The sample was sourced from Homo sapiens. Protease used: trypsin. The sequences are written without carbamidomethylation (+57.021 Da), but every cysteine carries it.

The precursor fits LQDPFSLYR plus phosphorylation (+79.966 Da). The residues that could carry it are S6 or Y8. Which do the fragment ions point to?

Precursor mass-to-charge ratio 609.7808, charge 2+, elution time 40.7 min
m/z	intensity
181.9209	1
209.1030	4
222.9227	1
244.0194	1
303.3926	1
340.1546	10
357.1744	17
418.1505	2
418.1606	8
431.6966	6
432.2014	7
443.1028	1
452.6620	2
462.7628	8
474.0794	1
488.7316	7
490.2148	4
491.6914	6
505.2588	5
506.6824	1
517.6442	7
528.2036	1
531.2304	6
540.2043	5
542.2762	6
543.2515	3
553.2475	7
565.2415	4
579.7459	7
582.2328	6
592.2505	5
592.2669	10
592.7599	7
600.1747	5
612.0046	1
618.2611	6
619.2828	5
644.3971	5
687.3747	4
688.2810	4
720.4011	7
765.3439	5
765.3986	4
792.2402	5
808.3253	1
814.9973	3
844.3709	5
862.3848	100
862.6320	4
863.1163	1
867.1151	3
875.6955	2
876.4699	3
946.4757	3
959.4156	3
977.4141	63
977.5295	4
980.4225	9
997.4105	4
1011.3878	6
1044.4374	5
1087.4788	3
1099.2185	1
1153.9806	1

Modification at Y8 explains y_2 at 418.1505 and y_3 at 531.2304; modification at S6 does not. The residue carrying it is Y8: LQDPFSLY[Phospho]R.

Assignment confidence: confident, 99%
Fragment ions: b_3-NH3 (340.1546), b_3 (357.1744), y_2 (418.1505), y_6 2+ (431.6966), y_3 (531.2304), y_8 2+ (553.2475), y_4 (618.2611), y_5 (765.3439), y_6-H2O (844.3709), y_6 (862.3848), y_7-H2O (959.4156), y_7 (977.4141), b_8 (1044.4374), y_8-H2O (1087.4788)